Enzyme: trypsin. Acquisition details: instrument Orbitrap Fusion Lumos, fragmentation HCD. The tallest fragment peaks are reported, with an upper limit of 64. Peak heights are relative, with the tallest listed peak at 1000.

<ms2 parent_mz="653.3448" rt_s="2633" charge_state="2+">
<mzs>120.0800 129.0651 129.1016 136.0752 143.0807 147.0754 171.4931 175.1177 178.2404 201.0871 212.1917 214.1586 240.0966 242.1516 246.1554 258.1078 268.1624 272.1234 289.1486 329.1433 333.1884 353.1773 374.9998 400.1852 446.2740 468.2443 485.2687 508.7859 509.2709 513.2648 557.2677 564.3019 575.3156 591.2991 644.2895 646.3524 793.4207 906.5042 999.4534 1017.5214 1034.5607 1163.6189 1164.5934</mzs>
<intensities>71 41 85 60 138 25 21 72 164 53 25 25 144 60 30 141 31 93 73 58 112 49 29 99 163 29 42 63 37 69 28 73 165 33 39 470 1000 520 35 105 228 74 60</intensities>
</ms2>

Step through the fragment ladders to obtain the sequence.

For precursor m/z 653.3448 and charge 2+: neutral mass 1304.675 Da.

Here is the y series, read from the C-terminus and starting from water plus a proton (19.018):
y1 175.1177: +156.0999 = R
y2 246.1554: +71.0377 = A
y3 333.1884: +87.0330 = S
y4 446.2740: +113.0856 = L/I
y5 575.3156: +129.0416 = E
y6 646.3524: +71.0368 = A
y7 793.4207: +147.0683 = F
y8 906.5042: +113.0835 = L/I
y9 1034.5607: +128.0565 = Q
y10 1163.6189: +129.0582 = E
From the last y ion to the whole peptide (MH+): 142.06 = perhaps A + A

The b-ion series, read from the N-terminus, with a start of 1.007 (one proton):
b2 143.0807: +142.0734 = perhaps A + A
b3 272.1234: +129.0427 = E
b4 400.1852: +128.0618 = Q
b5 513.2648: +113.0796 = L/I

What the steps support is <142.0734>EQLFAELSAR; they leave the rest open. Each L may be isoleucine.

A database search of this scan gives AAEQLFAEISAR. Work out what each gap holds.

- AA: calculated 142.074, observed 142.0734
Total: 1304.672 Da calculated, 1304.675 Da from the precursor.

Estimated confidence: confident
Marked peaks: 120.0800 immonium F, 143.0807 b2, 175.1177 y1, 201.0871 internal AE, 240.0966 internal EQ-H2O, 242.1516 internal QL, 246.1554 y2, 258.1078 internal EQ, 272.1234 b3, 329.1433 internal AEQ, 333.1884 y3, 400.1852 b4, 446.2740 y4, 485.2687 a5, 508.7859 y9-H2O²⁺, 509.2709 y9-NH3²⁺, 513.2648 b5, 575.3156 y5, 646.3524 y6, 793.4207 y7, 906.5042 y8, 1017.5214 y9-NH3, 1034.5607 y9, 1163.6189 y10